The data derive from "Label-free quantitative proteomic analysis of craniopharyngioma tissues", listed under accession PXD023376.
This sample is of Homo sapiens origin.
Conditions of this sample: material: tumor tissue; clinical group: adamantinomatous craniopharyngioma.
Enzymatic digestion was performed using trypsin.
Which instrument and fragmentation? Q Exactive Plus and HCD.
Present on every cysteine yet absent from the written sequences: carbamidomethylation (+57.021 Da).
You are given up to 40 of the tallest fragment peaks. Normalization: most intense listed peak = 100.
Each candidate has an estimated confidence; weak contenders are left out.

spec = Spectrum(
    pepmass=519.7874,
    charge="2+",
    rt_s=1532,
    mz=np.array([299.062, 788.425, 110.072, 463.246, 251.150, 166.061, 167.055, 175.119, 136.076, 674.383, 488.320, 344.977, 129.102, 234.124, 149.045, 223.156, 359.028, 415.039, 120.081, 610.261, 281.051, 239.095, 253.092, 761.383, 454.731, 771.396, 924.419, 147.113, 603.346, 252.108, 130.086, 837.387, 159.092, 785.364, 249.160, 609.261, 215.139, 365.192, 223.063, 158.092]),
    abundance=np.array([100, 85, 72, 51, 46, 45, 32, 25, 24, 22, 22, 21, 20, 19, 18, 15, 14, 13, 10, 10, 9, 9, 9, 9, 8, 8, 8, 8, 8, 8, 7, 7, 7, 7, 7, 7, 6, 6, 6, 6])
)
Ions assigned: 175.119 y1 +R; 488.320 y4 +VTL; 603.346 y5 +D; 674.383 y6 +A; 788.425 y7 +N; 463.246 y8++ +H; 251.150 b2 +IH; 365.192 b3 +N; 158.092 y1-NH3; 771.396 y7-NH3; 454.731 y8-NH3++; 223.156 a2; 215.139 int TL; 252.108 int HN; 110.072 imm H
Potential peptides: {"IHNADVTLR": "99%"}
PTMs: none
Intensity explained: 48%
Bonds covered: 6 of 8
Organism: Homo sapiens
Residues the ladder does not order: V6-L8